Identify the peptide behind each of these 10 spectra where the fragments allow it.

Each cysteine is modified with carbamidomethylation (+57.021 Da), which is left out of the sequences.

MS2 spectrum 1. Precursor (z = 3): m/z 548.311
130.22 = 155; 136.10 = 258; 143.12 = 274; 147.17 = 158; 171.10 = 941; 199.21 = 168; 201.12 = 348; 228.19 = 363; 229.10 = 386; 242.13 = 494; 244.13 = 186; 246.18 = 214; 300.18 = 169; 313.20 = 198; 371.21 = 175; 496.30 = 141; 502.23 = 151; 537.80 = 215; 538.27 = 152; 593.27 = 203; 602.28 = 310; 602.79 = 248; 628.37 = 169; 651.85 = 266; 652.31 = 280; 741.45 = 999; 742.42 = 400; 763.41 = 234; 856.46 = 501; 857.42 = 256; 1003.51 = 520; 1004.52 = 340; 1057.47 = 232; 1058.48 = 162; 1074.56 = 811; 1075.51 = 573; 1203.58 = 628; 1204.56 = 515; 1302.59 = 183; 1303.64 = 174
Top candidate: LGAVVEAFDIRPEVK
Estimated confidence: almost certain, 99%
Peak identities: y1 147.17 | y2 246.18 | y5 628.37 | y6 741.45 | y6++ 371.21 | y7 856.46 | y8 1003.51 | y8++ 502.23 | y9 1074.56 | y9++ 537.80 | y10 1203.58 | y10++ 602.28 | y11 1302.59 | y11++ 652.31 | b2 171.10 | b3 242.13 | y2-H2O 228.19 | y2-NH3 229.10 | y10-H2O++ 593.27 | a2 143.12 | a4 313.20 | y6 isotope 742.42 | y7 isotope 857.42 | y8 isotope 1004.52 | y9 isotope 1075.51 | y10 isotope 1204.56 | y11 isotope 1303.64

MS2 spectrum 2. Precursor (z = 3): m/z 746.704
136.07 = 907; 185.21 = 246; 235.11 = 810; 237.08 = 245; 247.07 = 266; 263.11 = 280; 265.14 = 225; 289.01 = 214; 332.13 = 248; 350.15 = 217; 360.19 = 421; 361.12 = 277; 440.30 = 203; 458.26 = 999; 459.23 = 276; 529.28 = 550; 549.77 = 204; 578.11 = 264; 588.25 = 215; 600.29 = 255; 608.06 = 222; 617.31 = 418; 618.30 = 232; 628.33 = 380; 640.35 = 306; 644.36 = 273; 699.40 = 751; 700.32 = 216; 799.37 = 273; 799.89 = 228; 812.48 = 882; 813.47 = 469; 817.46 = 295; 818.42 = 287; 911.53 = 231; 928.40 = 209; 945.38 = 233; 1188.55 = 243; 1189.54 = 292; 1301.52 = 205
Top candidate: VYSLCQWLNEQTVNNNKK
Estimated confidence: highly likely, 90%
Peak identities: y5 617.31 | y7 817.46 | y10 1188.55 | y11 1301.52 | b2 263.11 | b3 350.15 | y5-NH3 600.29 | y6-NH3 699.40 | y8-NH3 928.40 | b3-H2O 332.13 | a2 235.11 | y7-H2O or y13-H2O++ 799.37 | y8 or y15++ 945.38 | imm Y 136.07 | y6-NH3 isotope 700.32

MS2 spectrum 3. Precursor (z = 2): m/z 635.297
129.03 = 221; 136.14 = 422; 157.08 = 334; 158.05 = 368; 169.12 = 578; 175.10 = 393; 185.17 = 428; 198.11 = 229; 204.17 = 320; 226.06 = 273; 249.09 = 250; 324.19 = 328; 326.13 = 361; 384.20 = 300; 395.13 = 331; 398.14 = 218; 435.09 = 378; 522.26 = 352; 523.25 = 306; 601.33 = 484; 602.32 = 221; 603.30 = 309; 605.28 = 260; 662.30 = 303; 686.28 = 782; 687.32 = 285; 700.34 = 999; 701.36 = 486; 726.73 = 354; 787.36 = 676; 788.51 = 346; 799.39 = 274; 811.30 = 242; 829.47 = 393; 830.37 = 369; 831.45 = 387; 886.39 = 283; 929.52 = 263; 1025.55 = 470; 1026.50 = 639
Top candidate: [-17.0265]-QGNTSIYQYGR
Estimated confidence: almost certain, 99%
Peak identities: y1 175.10 | y3 395.13 | y5 686.28 | y6 799.39 | y7 886.39 | b2 169.12 | b4 384.20 | y1-H2O 157.08 | imm Y 136.14 | y5 isotope 687.32

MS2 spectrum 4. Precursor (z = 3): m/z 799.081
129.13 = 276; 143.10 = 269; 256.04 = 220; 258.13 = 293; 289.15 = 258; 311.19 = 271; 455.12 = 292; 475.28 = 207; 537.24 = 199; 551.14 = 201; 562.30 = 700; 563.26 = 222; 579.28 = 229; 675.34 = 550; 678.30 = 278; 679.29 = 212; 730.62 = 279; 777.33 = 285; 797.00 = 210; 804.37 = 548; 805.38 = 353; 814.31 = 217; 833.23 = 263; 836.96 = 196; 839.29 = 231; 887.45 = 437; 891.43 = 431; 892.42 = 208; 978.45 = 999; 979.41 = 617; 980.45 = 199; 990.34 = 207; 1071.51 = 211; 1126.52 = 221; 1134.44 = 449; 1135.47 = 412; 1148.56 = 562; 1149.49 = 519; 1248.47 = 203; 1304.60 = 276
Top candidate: KVVCM[+15.9949]GLGESGIGISSEISSVAAK
Estimated confidence: highly likely, 90%
Peak identities: y3 289.15 | y5 475.28 | y6 562.30 | y7 675.34 | y9 891.43 | y10 978.45 | y12 1148.56 | b9 990.34 | b11 1134.44 | b13 1304.60 | y1-H2O 129.13 | y8 or b7 804.37 | y6 isotope 563.26 | y9 isotope 892.42 | y10 isotope 979.41

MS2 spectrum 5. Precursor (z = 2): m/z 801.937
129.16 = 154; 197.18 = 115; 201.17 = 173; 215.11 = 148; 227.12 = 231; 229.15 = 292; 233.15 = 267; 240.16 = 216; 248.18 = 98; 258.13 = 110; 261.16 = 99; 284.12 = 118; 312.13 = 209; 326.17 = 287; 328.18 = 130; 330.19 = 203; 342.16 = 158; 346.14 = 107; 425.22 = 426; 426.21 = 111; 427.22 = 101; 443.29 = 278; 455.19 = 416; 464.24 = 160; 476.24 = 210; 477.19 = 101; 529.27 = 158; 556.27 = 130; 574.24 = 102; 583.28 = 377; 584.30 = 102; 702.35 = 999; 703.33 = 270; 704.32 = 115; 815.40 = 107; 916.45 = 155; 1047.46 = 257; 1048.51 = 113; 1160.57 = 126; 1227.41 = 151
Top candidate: IDLTLMTIPEVEKT
Estimated confidence: almost certain, 99%
Peak identities: y2 248.18 | y4 476.24 | y6 702.35 | y7 815.40 | y8 916.45 | y9 1047.46 | y10 1160.57 | b2 229.15 | b3 342.16 | b4 443.29 | b5 556.27 | b4-H2O 425.22 | a2 201.17 | b4-H2O isotope 426.21 | y6 isotope 703.33 | y9 isotope 1048.51

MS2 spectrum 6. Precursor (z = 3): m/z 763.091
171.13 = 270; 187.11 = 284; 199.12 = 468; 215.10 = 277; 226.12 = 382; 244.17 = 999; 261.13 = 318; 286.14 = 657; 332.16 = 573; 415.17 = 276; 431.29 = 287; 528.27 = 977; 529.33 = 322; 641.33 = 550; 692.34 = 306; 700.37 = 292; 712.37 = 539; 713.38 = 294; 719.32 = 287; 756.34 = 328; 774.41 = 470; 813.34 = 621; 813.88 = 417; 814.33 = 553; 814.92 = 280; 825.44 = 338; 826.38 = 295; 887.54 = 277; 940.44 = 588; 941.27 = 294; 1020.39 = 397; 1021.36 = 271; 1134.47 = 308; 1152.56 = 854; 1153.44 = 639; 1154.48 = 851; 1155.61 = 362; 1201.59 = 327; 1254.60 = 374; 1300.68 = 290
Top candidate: M[+15.9949]KVETISSGALTLDLALGGGLPK
Estimated confidence: highly likely, 90%
Peak identities: y2 244.17 | y6 528.27 | y7 641.33 | y8 712.37 | y9 825.44 | y10 940.44 | y12 1154.48 | b10 1020.39 | y2-H2O 226.12 | b6-H2O 700.37 | y6 isotope 529.33 | y8 isotope 713.38 | y10 isotope 941.27 | b10 isotope 1021.36 | y12 isotope 1155.61

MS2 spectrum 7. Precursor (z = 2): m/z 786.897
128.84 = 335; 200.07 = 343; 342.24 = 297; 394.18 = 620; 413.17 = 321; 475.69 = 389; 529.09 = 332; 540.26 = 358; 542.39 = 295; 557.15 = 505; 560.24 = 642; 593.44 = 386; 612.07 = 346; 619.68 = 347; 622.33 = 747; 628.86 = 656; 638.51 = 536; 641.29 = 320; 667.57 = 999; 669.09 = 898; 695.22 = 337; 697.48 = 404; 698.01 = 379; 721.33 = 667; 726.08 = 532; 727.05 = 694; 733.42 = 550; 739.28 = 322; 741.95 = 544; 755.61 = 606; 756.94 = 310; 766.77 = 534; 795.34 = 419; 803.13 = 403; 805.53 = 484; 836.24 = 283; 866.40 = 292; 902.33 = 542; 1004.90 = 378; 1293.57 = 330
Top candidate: QAQTELDDLNAQVK
Estimated confidence: about even, 60%
Peak identities: y7++ 394.18 | y8 902.33 | b2 200.07 | y5-NH3 542.39 | b5-H2O 540.26

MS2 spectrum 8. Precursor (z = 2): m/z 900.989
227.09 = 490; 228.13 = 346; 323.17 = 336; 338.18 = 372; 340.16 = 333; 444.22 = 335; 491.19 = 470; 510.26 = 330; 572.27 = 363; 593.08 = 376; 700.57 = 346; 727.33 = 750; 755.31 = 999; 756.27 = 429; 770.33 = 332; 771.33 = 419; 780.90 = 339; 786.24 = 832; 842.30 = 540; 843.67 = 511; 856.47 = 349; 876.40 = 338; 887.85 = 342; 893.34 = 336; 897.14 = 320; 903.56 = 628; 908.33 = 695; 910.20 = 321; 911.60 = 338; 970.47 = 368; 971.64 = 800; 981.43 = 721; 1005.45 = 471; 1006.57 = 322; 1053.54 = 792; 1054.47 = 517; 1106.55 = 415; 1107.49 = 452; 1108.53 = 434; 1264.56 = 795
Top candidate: [-17.0265]-QLLIDGAHNAAAAQVLGR
Estimated confidence: highly likely, 90%
Peak identities: y4 444.22 | y5 572.27 | y9 856.47 | y10 970.47 | y11 1107.49 | b3 338.18

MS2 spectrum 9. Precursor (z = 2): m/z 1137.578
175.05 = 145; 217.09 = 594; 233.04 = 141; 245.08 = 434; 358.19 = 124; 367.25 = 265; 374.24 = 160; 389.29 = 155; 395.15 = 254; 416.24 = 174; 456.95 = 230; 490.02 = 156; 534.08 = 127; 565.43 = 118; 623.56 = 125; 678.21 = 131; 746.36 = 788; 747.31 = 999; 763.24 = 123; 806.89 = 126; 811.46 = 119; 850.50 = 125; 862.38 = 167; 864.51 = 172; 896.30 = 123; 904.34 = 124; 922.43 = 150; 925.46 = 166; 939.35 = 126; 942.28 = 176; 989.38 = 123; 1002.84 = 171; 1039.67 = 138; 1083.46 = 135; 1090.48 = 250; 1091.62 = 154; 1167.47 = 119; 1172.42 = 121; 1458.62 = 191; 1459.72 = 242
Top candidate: [-17.0265]-QLGIPFIGDM[+15.9949]LTQDPLFVDR
Estimated confidence: highly likely, 90%
Peak identities: y1 175.05 | y3 389.29 | y6 746.36 | y8 989.38 | y9 1090.48 | b4 395.15 | b11-NH3 1167.47 | a4 367.25 | y9 isotope 1091.62

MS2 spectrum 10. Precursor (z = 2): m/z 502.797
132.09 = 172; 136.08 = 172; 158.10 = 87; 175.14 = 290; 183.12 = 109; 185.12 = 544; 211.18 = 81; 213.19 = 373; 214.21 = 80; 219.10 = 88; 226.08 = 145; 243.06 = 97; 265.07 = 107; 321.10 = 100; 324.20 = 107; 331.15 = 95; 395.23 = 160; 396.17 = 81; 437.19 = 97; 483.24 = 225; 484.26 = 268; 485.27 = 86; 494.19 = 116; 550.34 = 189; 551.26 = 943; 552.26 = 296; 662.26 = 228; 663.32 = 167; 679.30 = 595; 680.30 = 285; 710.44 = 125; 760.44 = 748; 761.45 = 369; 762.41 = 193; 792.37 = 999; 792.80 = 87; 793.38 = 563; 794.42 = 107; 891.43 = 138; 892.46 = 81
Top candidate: LVIQGVGYR
Estimated confidence: almost certain, 99%
Peak identities: y1 175.14 | y3 395.23 | y4 494.19 | y5 551.26 | y6 679.30 | y7 792.37 | y8 891.43 | b2 213.19 | y1-NH3 158.10 | y2-NH3 321.10 | y6-NH3 662.26 | b4-NH3 437.19 | a2 185.12 | a5 483.24 | imm Y 136.08 | y5 isotope 552.26 | y6 isotope 680.30 | y8 isotope 892.46

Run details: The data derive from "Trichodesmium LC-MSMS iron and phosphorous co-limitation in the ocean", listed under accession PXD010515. Sample species: Trichodesmium erythraeum IMS101. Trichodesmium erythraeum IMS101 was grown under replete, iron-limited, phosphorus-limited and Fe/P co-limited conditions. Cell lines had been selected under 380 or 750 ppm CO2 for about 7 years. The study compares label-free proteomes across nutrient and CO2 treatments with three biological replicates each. Sample details: strain: IMS101. Digestion was done with trypsin. The peptides were measured on Orbitrap Fusion. Fragment masses are of low resolution, good to about 0.5 m/z.